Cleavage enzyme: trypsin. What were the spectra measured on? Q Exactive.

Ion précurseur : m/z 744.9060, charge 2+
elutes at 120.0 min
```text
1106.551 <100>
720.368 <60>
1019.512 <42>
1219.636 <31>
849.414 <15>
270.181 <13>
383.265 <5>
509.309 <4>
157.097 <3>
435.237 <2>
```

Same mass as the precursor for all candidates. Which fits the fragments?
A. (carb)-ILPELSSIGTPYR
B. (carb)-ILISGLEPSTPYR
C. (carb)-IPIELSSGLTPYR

B; (carb)-ILISGLEPSTPYR. Number of matched b and y ions: 4 for A, 9 for B and 2 for C.

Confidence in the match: 0.85
Fragment assignments: {"157.097": "b1", "270.181": "b2", "383.265": "b3", "435.237": "y3", "509.309": "b5-H2O", "720.368": "y6", "849.414": "y7", "1019.512": "y9", "1106.551": "y10", "1219.636": "y11"}